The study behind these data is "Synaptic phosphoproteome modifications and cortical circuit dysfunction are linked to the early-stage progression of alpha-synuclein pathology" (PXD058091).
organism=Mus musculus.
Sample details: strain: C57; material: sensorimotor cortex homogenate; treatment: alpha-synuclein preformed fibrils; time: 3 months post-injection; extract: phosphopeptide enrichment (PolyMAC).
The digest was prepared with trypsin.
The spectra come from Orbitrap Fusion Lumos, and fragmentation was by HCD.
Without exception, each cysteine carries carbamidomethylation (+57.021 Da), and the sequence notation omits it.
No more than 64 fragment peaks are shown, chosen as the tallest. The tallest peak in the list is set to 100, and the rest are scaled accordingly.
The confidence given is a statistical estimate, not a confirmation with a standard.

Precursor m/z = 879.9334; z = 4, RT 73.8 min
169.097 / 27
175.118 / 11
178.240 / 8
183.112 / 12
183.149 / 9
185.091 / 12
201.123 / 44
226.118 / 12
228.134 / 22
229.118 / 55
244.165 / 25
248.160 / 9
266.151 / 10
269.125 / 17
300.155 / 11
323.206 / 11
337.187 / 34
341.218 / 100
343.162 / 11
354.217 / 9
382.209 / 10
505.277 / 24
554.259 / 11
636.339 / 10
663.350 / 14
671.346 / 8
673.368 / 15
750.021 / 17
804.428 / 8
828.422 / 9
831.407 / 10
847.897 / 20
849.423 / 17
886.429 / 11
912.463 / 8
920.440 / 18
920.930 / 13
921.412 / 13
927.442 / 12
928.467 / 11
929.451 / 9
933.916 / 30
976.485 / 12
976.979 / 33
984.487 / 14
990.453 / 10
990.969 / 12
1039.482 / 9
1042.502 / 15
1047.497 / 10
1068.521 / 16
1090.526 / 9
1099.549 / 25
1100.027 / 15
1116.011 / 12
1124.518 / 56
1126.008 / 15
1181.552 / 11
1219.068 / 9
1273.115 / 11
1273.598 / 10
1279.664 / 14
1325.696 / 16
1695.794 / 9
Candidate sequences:
1. DLAPAPAPAPAPSLPGNLGDGTLSCRPECSGELTK | 0.90
Modifications: only the fixed ones
Monoisotopic mass: 3515.7025 Da
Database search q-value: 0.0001
Organism: Mus musculus
Residues the ladder does not order: D1-L2, P4-A7, P8-A9, P10-A11, P12-L14, P15-G16, G19-D20, G21-L33, T34-K35
Peak identities: {"a2": 201.123, "b2": 229.118, "y2": 248.160, "internal PAP": 266.151, "internal PGN": 269.125, "b3": 300.155, "internal APAP": 337.187, "internal LGDG": 343.162, "internal LPGN": 382.209, "internal PAPAPA": 505.277, "internal PGNLGD": 554.259, "b7": 636.339, "y21^3": 750.021, "b9": 804.428, "y15^2": 847.897, "y17^2": 933.916, "y18^2": 990.453, "y19^2": 1047.497, "y21-NH3^2": 1116.011, "y21^2": 1124.518, "y24^2": 1273.115}